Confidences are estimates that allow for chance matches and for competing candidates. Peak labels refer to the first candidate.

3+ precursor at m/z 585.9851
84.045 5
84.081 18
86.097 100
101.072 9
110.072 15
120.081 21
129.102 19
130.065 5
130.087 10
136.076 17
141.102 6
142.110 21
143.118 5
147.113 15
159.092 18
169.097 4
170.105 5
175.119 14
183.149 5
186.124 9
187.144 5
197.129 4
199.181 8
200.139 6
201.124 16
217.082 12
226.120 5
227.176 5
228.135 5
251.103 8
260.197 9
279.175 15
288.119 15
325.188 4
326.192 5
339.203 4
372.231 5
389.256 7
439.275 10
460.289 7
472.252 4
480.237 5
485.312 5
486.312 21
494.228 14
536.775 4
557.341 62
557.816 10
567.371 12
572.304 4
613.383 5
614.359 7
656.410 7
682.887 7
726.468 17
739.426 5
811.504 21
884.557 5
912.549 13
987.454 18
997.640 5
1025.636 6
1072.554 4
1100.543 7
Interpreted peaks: y1 +R at 175.12; y3 +TL at 389.26; y4 +A at 460.29; y5 +P at 557.34; y5²⁺ at 279.18; y6 +V at 656.41; y10²⁺ at 557.82; y11²⁺ +L at 614.36; y12²⁺ +H at 682.89; y13²⁺ +L at 739.43; b8 at 987.45; b8²⁺ at 494.23; b9 +I at 1100.54; y3-H2O²⁺ at 186.12; a2 at 251.10; internal PA-CO at 141.10; internal PA at 169.10; internal VP at 197.13; imm L/I at 86.10; imm H at 110.07; imm Y at 136.08
Call: DYLHLPPEIVPATLR plus a sodium ion in place of a proton (+21.982 Da), site not determined, 90%
Precursor neutral mass: 1754.933 Da

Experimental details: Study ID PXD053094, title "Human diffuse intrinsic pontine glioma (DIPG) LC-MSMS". This sample is of Homo sapiens origin. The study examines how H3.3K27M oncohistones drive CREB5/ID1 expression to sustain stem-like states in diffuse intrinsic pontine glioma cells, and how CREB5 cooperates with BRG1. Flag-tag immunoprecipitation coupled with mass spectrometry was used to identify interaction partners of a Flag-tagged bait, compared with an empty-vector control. Conditions of this sample: material: anti-Flag immunoprecipitate from whole-cell lysate; extract: Flag affinity pull-down, SDS-PAGE gel bands. The sample was digested using trypsin. Tandem mass spectra were obtained on Q Exactive HF by means of HCD fragmentation.